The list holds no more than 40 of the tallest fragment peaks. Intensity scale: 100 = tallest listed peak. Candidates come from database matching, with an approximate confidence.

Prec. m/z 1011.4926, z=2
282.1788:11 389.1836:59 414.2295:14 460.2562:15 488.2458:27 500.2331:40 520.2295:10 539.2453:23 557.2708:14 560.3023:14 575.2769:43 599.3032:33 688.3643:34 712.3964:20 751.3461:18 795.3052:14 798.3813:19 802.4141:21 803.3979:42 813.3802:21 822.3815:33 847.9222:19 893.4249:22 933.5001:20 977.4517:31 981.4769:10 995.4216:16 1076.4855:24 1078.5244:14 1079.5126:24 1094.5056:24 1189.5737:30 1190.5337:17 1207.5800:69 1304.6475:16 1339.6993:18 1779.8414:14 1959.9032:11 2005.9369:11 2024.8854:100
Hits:
1. ELQEVITMTSQELEESR (90%)
Mass error: +4.1 ppm
Protein: Golgin subfamily A member 3 (Golga3, P55937)
Residues: 1060-1076
Species: Mus musculus
Measured neutral mass: 2020.971 Da
Residues the ladder does not order: E1-L2, Q3-E4, I6-T9, S10-L13, E14-R17
Explained peaks: 500.2331 is b4, 520.2295 is y4, 599.3032 is b5, 977.4517 is y8, 1779.8414 is y15

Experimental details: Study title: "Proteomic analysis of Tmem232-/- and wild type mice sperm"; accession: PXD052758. This one is from Mus musculus. Enzyme used for proteolysis: trypsin. MS used: timsTOF Pro. Processing: isotope clusters collapsed and converted to charge 1; other peaks left as measured.